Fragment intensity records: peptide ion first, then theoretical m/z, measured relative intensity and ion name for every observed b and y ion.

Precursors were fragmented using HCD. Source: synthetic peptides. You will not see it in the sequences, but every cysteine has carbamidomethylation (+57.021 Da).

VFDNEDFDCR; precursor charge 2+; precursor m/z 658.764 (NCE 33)
m=175.119 h=15.2 "y1" | m=247.144 h=21.3 "b2" | m=335.150 h=88.3 "y2" | m=362.171 h=10.9 "b3"
m=450.177 h=17.7 "y3" | m=476.214 h=1.9 "b4" | m=478.182 h=2.5 "y7(2+)" | m=597.245 h=40.3 "y4"
m=605.257 h=2.2 "b5" | m=609.230 h=2.1 "y9(2+)" | m=712.272 h=48.7 "y5" | m=720.284 h=0.8 "b6"
m=841.315 h=22.4 "y6" | m=955.357 h=44.5 "y7" | m=1070.384 h=100.0 "y8" | m=1217.453 h=19.2 "y9"

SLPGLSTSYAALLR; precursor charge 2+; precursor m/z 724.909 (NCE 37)
m=175.119 h=19.8 "y1" | m=201.123 h=8.9 "b2" | m=288.203 h=5.5 "y2" | m=298.176 h=0.4 "b3"
m=355.198 h=13.8 "b4" | m=401.287 h=5.6 "y3" | m=468.282 h=0.6 "b5" | m=472.324 h=10.5 "y4"
m=543.361 h=17.4 "y5" | m=624.851 h=15.4 "y12(2+)" | m=706.425 h=23.1 "y6" | m=793.457 h=42.6 "y7"
m=894.504 h=45.7 "y8" | m=981.536 h=100.0 "y9" | m=1094.620 h=23.3 "y10" | m=1151.642 h=56.2 "y11"
m=1161.615 h=0.8 "b12" | m=1248.695 h=28.3 "y12"

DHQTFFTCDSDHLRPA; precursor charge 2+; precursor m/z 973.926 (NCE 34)
m=187.108 h=7.3 "y2" | m=253.093 h=100.0 "b2" | m=343.209 h=5.0 "y3" | m=381.152 h=41.5 "b3"
m=456.293 h=6.4 "y4" | m=482.199 h=14.3 "b4" | m=593.352 h=52.5 "y5" | m=629.268 h=4.9 "b5"
m=708.379 h=3.5 "y6" | m=795.411 h=22.3 "y7" | m=847.883 h=4.6 "y14(2+)" | m=910.438 h=11.5 "y8"
m=1070.468 h=12.2 "y9" | m=1171.516 h=16.7 "y10" | m=1318.584 h=19.8 "y11" | m=1465.653 h=8.5 "y12"

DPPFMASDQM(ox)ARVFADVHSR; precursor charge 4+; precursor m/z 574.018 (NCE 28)
m=104.051 h=3.7 "imm(M)" | m=175.119 h=12.8 "y1" | m=200.109 h=11.7 "y3(2+)" | m=213.087 h=42.0 "b2"
m=249.643 h=32.2 "y4(2+)" | m=262.151 h=4.2 "y2" | m=310.140 h=11.8 "b3" | m=399.210 h=10.1 "y3"
m=457.208 h=11.4 "b4" | m=478.242 h=9.2 "y12(3+)" | m=498.278 h=14.0 "y4" | m=545.595 h=15.8 "y14(3+)"
m=569.274 h=21.4 "y15(3+)" | m=579.312 h=5.1 "y10(2+)" | m=588.249 h=3.6 "b5" | m=612.954 h=7.0 "y16(3+)"
m=652.830 h=9.6 "y11(2+)" | m=661.977 h=10.0 "y17(3+)" | m=684.342 h=4.2 "y6" | m=694.328 h=100.0 "y18(3+)"
m=716.859 h=20.0 "y12(2+)" | m=774.373 h=21.3 "y13(2+)" | m=817.889 h=50.5 "y14(2+)" | m=840.879 h=4.9 "b15(2+)"
m=853.407 h=78.8 "y15(2+)" | m=918.928 h=72.1 "y16(2+)" | m=992.462 h=23.3 "y17(2+)"

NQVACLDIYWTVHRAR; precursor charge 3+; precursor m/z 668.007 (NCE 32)
m=175.119 h=9.0 "y1" | m=243.109 h=42.7 "b2" | m=246.156 h=2.9 "y2" | m=342.177 h=14.1 "b3"
m=370.220 h=1.0 "y6(2+)" | m=413.214 h=1.2 "b4" | m=463.259 h=2.6 "y7(2+)" | m=539.316 h=2.6 "y4"
m=544.791 h=4.5 "y8(2+)" | m=601.333 h=35.3 "y9(2+)" | m=638.385 h=2.0 "y5" | m=658.847 h=15.2 "y10(2+)"
m=715.389 h=15.9 "y11(2+)" | m=739.432 h=2.1 "y6" | m=795.404 h=36.0 "y12(2+)" | m=830.922 h=100.0 "y13(2+)"
m=880.457 h=69.5 "y14(2+)" | m=925.511 h=1.8 "y7" | m=944.486 h=1.1 "y15(2+)" | m=1088.575 h=1.7 "y8"
m=1316.686 h=1.1 "y10"

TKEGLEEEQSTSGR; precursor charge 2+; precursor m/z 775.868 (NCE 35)
m=175.119 h=7.3 "y1" | m=230.150 h=39.0 "b2" | m=232.140 h=4.8 "y2" | m=319.172 h=8.5 "y3"
m=359.193 h=27.3 "b3" | m=416.214 h=4.1 "b4" | m=420.220 h=7.9 "y4" | m=507.252 h=17.7 "y5"
m=529.298 h=6.9 "b5" | m=635.311 h=23.5 "y6" | m=658.341 h=3.7 "b6" | m=725.344 h=18.8 "y13(2+)"
m=764.353 h=28.1 "y7" | m=787.383 h=2.5 "b7" | m=893.396 h=42.3 "y8" | m=916.426 h=2.3 "b8"
m=1022.439 h=61.7 "y9" | m=1044.484 h=1.7 "b9" | m=1131.516 h=0.6 "b10" | m=1135.523 h=17.4 "y10"
m=1192.544 h=87.8 "y11" | m=1321.587 h=100.0 "y12"

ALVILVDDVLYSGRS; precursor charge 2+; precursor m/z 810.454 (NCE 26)
m=185.128 h=39.4 "b2" | m=262.151 h=2.5 "y2" | m=284.197 h=100.0 "b3" | m=319.172 h=14.2 "y3"
m=397.281 h=79.6 "b4" | m=406.204 h=36.5 "y4" | m=510.365 h=41.7 "b5" | m=555.775 h=0.6 "y10(2+)"
m=569.268 h=40.3 "y5" | m=609.433 h=14.9 "b6" | m=612.317 h=1.4 "y11(2+)" | m=668.859 h=4.4 "y12(2+)"
m=682.352 h=22.7 "y6" | m=718.393 h=1.5 "y13(2+)" | m=724.460 h=2.5 "b7" | m=757.932 h=0.5 "b14(2+)"
m=781.420 h=8.6 "y7" | m=839.487 h=7.2 "b8" | m=896.447 h=11.8 "y8" | m=938.556 h=7.6 "b9"
m=1011.474 h=47.5 "y9" | m=1051.640 h=3.5 "b10" | m=1110.543 h=56.5 "y10" | m=1214.703 h=0.9 "b11"
m=1223.627 h=40.3 "y11" | m=1301.735 h=0.3 "b12" | m=1336.711 h=17.6 "y12" | m=1435.779 h=3.4 "y13"

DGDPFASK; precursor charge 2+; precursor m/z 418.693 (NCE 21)
m=147.113 h=2.8 "y1" | m=173.056 h=28.9 "b2" | m=234.145 h=7.5 "y2" | m=275.155 h=31.7 "y5(2+)"
m=288.083 h=42.0 "b3" | m=305.182 h=7.8 "y3" | m=332.669 h=4.5 "y6(2+)" | m=361.179 h=0.7 "y7(2+)"
m=452.250 h=6.6 "y4" | m=532.204 h=0.9 "b5" | m=549.303 h=100.0 "y5" | m=603.241 h=2.1 "b6"
m=664.330 h=16.3 "y6" | m=690.273 h=0.9 "b7" | m=721.352 h=4.3 "y7"

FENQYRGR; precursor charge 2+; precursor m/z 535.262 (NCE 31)
m=175.119 h=48.8 "y1" | m=232.140 h=11.6 "y2" | m=277.118 h=14.9 "b2" | m=340.185 h=79.1 "y5(2+)"
m=397.207 h=100.0 "y6(2+)" | m=461.728 h=10.4 "y7(2+)" | m=895.406 h=10.4 "b7"

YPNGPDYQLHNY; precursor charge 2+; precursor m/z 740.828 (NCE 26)
m=182.081 h=6.5 "y1" | m=261.123 h=21.4 "b2" | m=296.124 h=14.3 "y2" | m=375.166 h=12.3 "b3"
m=432.188 h=10.6 "b4" | m=433.183 h=26.5 "y3" | m=525.238 h=7.4 "y8(2+)" | m=553.749 h=4.6 "y9(2+)"
m=593.270 h=30.9 "b10(2+)" | m=610.770 h=7.1 "y10(2+)" | m=644.267 h=7.9 "b6" | m=650.291 h=50.9 "b11(2+)"
m=659.297 h=100.0 "y11(2+)" | m=674.326 h=10.7 "y5" | m=837.389 h=12.2 "y6" | m=935.389 h=9.2 "b8"
m=952.416 h=5.7 "y7" | m=1048.473 h=20.8 "b9" | m=1049.469 h=24.3 "y8" | m=1106.490 h=22.6 "y9"
m=1185.532 h=16.2 "b10" | m=1220.533 h=21.3 "y10"

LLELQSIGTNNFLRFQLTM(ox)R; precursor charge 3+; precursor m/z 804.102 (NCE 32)
m=175.119 h=14.5 "y1" | m=227.175 h=95.4 "b2" | m=356.218 h=72.4 "b3" | m=423.202 h=3.0 "y3"
m=469.302 h=16.0 "b4" | m=536.286 h=2.6 "y4" | m=597.361 h=3.5 "b5" | m=671.358 h=3.8 "y10(2+)"
m=728.380 h=8.0 "y11(2+)" | m=778.904 h=10.7 "y12(2+)" | m=807.414 h=94.5 "y13(2+)" | m=863.956 h=44.9 "y14(2+)"
m=907.473 h=100.0 "y15(2+)" | m=971.502 h=69.5 "y16(2+)" | m=1092.565 h=45.0 "y18(2+)"

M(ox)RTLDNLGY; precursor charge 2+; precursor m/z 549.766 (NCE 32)
m=182.081 h=79.7 "y1" | m=239.103 h=56.2 "y2" | m=304.144 h=2.0 "b2" | m=317.155 h=3.0 "b5(2+)"
m=352.187 h=3.0 "y3" | m=374.176 h=14.5 "b6(2+)" | m=405.191 h=2.0 "b3" | m=430.718 h=7.3 "b7(2+)"
m=459.229 h=3.3 "b8(2+)" | m=518.276 h=6.3 "b4" | m=633.302 h=26.5 "b5" | m=747.345 h=100.0 "b6"
m=860.429 h=30.6 "b7" | m=917.451 h=29.9 "b8"

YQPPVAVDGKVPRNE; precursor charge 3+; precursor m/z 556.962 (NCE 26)
m=148.060 h=1.6 "y1" | m=292.129 h=21.4 "b2" | m=307.666 h=0.2 "y5(2+)" | m=371.714 h=0.3 "y6(2+)"
m=389.182 h=0.2 "b3" | m=400.225 h=2.1 "y7(2+)" | m=457.738 h=1.2 "y8(2+)" | m=507.272 h=0.4 "y9(2+)"
m=515.257 h=2.6 "y4" | m=542.791 h=1.0 "y10(2+)" | m=592.325 h=0.7 "y11(2+)" | m=614.326 h=0.8 "y5"
m=640.852 h=7.1 "y12(2+)" | m=689.378 h=100.0 "y13(2+)" | m=799.442 h=2.3 "y7" | m=914.469 h=1.6 "y8"
m=1013.537 h=0.5 "y9" | m=1084.575 h=0.3 "y10"